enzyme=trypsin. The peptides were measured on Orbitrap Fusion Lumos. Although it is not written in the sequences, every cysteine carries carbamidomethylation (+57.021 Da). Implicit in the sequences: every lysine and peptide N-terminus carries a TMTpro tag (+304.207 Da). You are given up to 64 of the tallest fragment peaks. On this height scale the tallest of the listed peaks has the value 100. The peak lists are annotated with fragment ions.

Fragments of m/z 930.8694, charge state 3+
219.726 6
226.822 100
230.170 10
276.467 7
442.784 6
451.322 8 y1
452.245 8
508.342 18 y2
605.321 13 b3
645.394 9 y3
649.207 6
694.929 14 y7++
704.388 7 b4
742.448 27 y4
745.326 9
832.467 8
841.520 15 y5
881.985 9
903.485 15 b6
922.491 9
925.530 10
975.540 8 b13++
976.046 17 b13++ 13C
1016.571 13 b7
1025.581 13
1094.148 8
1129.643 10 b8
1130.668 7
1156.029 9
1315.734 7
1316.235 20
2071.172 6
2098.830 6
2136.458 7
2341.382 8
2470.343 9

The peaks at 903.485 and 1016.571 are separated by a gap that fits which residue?
Taking the difference yields 113.086, in agreement with leucine or isoleucine (L/I), residue mass 113.084.

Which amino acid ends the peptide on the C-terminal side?
Lysine [K].

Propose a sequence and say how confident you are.
NADVQAIISADKDVPHGK
Chance of being right: 0.99

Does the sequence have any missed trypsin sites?
Yes, 1: after K12.

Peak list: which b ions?
b3, b4, b6, b7, b8 and b13.

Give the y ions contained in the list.
y1, y2, y3, y4, y5 and y7.